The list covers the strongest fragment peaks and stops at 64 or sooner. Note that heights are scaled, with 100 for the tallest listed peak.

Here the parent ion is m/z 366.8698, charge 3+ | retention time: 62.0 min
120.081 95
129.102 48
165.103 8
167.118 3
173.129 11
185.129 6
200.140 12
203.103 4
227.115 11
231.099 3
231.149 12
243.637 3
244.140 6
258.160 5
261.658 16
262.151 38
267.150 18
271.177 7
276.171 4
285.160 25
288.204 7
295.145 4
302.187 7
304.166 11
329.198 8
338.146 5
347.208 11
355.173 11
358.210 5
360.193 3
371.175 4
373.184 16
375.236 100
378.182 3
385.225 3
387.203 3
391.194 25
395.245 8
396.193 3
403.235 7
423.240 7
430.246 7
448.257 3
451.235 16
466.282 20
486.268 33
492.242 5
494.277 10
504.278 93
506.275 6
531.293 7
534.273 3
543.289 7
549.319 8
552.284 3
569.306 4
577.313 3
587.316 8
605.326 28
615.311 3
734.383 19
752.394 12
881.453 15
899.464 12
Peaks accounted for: 288.204 (y2 +RL), 375.236 (y3 +S), 504.278 (y4 +E), 605.326 (y5 +T), 752.394 (y6 +F), 899.464 (y7 +F), 200.140 (b2 +AK), 347.208 (b3 +F), 494.277 (b4 +F), 271.177 (y2-NH3), 358.210 (y3-NH3), 486.268 (y4-H2O), 243.637 (y4-H2O 2+), 587.316 (y5-H2O), 734.383 (y6-H2O), 881.453 (y7-H2O), 329.198 (b3-H2O), 165.103 (b3-H2O 2+), 577.313 (b5-H2O), 466.282 (a4), 203.103 (int(TE-CO)), 231.099 (int(TE)), 244.140 (int(SR)), 267.150 (int(FF-CO)), 276.171 (int(KF)), 295.145 (int(FF)), 355.173 (int(ESR-H2O)), 373.184 (int(ESR)), 378.182 (int(FFT-H2O)), 396.193 (int(FFT)), 423.240 (int(KFF)), 120.081 (imm. F)
Possible peptides: {"AKFFTESRL": "99%"}
Modifications: none
Theoretical neutral mass: 1097.5869 Da
Backbone bonds with an ion: 6 of 8
Source protein: Staphylococcal nuclease domain-containing protein 1 (SND1, Q7KZF4)
Location: 248-256
Protein's organism: Homo sapiens

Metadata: The biological material was derived from Homo sapiens. Recorded for this sample: material: primary tumor tissue (colon); clinical group: colorectal adenocarcinoma; extract: HLA class I peptides (W6/32 immunoprecipitation). Protease digestion: not performed. Mass spectrometer: Orbitrap Ascend.